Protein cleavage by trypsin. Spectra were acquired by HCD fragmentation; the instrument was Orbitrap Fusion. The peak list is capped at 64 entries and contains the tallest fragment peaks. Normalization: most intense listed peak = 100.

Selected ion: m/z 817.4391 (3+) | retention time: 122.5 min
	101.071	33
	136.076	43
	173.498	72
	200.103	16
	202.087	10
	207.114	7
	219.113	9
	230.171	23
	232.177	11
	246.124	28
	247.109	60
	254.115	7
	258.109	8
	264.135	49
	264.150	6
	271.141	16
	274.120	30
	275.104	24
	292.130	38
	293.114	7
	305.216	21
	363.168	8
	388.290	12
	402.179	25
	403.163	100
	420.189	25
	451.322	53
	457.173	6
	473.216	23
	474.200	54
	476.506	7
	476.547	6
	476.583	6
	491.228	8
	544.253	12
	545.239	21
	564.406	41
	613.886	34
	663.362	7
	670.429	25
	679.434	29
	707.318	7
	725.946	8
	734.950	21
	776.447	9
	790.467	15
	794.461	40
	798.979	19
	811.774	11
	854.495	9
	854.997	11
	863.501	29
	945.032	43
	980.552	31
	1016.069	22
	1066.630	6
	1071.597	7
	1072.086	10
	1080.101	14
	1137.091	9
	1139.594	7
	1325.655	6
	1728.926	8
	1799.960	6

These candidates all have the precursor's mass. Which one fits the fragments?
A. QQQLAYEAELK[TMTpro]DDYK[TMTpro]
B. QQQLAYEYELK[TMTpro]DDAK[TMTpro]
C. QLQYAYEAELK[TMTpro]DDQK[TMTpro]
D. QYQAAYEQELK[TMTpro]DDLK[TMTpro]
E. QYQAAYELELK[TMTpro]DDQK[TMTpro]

Answer: D
Per candidate, the matched b and y ions number 1 for A, 1 for B, 1 for C, 16 for D and 10 for E.

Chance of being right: 0.99
Identified fragments: a1 = 101.071; immonium Y = 136.076; int(QA) = 200.103; int(EQ) = 258.109; a2 = 264.135; int(QAA) = 271.141; b2-H2O = 274.120; b2-NH3 = 275.104; b2 = 292.130; int(YE) = 293.114; tag ion = 305.216; int(YQA) = 363.168; b3-H2O = 402.179; b3-NH3 = 403.163; b3 = 420.189; y1 = 451.322; b4-H2O = 473.216; b4-NH3 = 474.200; b4 = 491.228; b5-H2O = 544.253; b5-NH3 = 545.239; y2 = 564.406; y5++ = 613.886; int(K[TMTpro]DD) = 663.362; y6++ = 670.429; y3 = 679.434; b6-H2O = 707.318; y7-H2O++ = 725.946; y7++ = 734.950; y4-H2O = 776.447; y8-NH3++ = 790.467; y4 = 794.461; y8++ = 798.979; prec-NH3+++ = 811.774; y9-H2O++ = 854.495; y9-H2O++ isotope = 854.997; y9++ = 863.501; y10++ = 945.032; y11++ = 980.552; y12++ = 1016.069; y13++ = 1080.101